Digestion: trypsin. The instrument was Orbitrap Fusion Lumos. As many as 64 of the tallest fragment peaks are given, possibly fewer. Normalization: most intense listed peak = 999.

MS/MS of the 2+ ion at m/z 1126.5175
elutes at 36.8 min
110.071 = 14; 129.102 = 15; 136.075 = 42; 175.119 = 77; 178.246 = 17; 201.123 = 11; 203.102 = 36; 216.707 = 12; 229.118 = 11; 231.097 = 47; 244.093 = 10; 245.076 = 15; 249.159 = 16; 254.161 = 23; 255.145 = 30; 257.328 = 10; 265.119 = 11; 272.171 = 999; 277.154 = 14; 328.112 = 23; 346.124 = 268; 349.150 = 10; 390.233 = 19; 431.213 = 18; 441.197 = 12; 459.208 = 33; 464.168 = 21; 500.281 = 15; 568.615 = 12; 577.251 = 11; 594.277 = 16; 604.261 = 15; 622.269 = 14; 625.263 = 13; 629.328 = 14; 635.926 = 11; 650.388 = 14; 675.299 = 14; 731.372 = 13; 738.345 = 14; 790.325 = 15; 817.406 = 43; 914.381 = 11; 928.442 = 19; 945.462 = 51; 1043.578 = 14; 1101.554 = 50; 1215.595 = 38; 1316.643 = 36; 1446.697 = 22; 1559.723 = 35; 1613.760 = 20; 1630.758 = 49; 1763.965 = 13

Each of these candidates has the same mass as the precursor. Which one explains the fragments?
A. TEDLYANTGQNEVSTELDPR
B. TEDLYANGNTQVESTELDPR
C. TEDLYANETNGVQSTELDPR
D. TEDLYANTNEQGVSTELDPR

C

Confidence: 99%
Ions assigned: 175.119 = y(1)+; 272.171 = y(2)+; 500.281 = y(4)+; 629.328 = y(5)+; 817.406 = y(7)+; 945.462 = y(8)+; 1101.554 = y(10)+; 1215.595 = y(11)+; 1316.643 = y(12)+; 1559.723 = y(14)+; 1630.758 = y(15)+; 231.097 = b(2)+; 346.124 = b(3)+; 459.208 = b(4)+; 622.269 = b(5)+; 254.161 = y(2)-H2O+; 255.145 = y(2)-NH3+; 928.442 = y(8)-NH3+; 328.112 = b(3)-H2O+; 441.197 = b(4)-H2O+; 604.261 = b(5)-H2O+; 675.299 = b(6)-H2O+; 790.325 = b(7)-NH3+; 203.102 = a(2)+; 431.213 = a(4)+; 594.277 = a(5)+; 201.123 = internal DL-CO; 229.118 = internal DL; 244.093 = internal NE; 245.076 = internal ED; 249.159 = internal LY-CO; 277.154 = internal LY; 349.150 = internal YAN; 136.075 = imm(Y)